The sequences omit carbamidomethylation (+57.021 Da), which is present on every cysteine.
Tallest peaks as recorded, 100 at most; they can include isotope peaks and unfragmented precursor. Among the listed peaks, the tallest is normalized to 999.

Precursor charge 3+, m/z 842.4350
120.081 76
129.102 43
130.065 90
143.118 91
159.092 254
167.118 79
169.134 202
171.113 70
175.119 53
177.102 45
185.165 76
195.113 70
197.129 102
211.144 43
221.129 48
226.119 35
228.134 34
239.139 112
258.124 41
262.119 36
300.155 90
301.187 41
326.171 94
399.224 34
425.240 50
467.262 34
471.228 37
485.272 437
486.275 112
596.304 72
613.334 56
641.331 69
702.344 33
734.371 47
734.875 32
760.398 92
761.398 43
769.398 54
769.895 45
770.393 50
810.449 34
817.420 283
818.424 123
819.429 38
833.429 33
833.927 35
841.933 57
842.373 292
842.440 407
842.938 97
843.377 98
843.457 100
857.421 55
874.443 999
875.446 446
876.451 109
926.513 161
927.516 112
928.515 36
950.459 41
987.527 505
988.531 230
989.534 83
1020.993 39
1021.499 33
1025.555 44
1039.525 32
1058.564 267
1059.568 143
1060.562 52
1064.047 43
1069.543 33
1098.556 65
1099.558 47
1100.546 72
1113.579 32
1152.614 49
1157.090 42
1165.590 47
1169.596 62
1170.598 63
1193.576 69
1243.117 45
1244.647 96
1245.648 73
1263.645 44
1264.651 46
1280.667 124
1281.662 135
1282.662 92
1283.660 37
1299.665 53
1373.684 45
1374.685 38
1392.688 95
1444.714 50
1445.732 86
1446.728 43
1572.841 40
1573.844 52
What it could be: none found
Neutral mass: 2524.283 Da

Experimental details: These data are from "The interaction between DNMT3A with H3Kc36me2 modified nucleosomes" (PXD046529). The sample derives from Homo sapiens. Sample details: material: recombinant DNMT3A1 (1-427) in complex with H3Kc36me2 nucleosomes; treatment: EDC/sulfo-NHS cross-linking; extract: gel bands above DNMT3A1 1-427, tryptic digest. The proteins were cleaved with trypsin. Acquisition was done on Orbitrap Fusion Lumos.